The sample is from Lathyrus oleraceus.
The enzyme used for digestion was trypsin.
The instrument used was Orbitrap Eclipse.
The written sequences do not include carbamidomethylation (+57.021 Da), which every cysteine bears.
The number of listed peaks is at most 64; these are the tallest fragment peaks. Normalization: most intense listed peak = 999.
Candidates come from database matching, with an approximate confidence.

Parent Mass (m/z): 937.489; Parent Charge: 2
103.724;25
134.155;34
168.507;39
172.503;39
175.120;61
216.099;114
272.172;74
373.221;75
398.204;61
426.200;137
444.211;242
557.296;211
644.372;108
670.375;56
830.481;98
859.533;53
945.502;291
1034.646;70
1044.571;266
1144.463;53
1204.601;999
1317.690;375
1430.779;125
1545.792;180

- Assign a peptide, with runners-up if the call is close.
    SGAIDLICVDSVSALTPR (confidence 99%)

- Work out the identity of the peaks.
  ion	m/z
y1	175.120
y2	272.172
y3	373.221
y6	644.372
y8	830.481
y9	945.502
y10	1044.571
y11	1204.601
y12	1317.690
y13	1430.779
y14	1545.792
b3	216.099
b5	444.211
b6	557.296
b7	670.375
b5-H2O	426.200

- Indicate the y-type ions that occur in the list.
  y1, y2, y3, y6, y8, y9, y10, y11, y12, y13 and y14.

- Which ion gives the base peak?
  Ion: y11. m/z: 1204.601. Corresponds to the last 11 residues (CVDSVSALTPR), charge 1+.

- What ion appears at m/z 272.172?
  What appears at m/z 272.172 is y2, namely the last 2 residues (PR), charge 1+.